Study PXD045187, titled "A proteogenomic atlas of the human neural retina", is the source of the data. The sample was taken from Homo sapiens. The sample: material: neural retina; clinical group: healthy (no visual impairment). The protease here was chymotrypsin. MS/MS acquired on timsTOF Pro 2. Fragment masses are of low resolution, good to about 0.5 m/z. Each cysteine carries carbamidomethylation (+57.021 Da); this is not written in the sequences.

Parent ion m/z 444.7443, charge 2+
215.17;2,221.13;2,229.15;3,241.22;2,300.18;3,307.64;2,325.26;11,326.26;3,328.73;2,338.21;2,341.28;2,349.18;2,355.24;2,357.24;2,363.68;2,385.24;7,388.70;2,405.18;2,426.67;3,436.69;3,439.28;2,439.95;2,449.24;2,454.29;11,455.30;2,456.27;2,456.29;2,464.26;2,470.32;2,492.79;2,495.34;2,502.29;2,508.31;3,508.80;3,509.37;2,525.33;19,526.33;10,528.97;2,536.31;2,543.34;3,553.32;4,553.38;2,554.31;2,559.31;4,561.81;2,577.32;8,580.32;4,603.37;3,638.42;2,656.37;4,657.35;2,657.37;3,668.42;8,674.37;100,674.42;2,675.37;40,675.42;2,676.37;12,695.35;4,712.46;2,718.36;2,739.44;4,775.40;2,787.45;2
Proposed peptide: TLPKVEAM
Posterior probability: 0.70
Not ruled out: TLPKEAVM [0.30]
Different peptides fit this precursor.
Interpreted peaks for the leading candidate:
* 449.24 = y4
* 577.32 = y5
* 674.37 = y6
* 215.17 = b2
* 668.42 = b6
* 739.44 = b7
* 559.31 = y5-H2O
* 656.37 = y6-H2O